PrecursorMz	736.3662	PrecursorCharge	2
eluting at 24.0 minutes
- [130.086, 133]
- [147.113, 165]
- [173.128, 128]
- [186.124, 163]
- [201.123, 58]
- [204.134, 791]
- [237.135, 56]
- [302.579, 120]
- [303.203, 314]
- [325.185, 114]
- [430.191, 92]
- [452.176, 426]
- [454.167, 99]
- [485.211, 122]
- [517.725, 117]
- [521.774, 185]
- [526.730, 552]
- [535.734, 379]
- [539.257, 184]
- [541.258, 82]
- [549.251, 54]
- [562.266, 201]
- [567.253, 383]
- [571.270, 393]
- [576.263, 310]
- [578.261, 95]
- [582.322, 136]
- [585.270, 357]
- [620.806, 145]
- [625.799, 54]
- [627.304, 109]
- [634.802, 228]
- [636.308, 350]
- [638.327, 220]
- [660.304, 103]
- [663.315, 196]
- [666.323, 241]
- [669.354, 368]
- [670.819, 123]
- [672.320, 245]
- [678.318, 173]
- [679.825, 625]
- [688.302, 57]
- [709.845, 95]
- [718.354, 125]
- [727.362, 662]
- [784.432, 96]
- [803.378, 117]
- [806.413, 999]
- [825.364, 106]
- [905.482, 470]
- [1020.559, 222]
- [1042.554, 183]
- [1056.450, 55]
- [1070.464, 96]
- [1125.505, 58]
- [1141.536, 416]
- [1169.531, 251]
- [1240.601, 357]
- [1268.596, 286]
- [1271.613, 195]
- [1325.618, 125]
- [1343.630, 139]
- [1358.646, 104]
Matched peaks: no ion series assigned
Possible sequences: unknown
Precursor neutral mass: 1470.718 Da

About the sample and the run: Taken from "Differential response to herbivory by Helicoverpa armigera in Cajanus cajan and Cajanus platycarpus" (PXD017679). The sample was obtained from Cajanus cajan. Recorded for this sample: material: leaf. Peptides were produced with trypsin as the protease. Analysis was carried out on Q Exactive HF.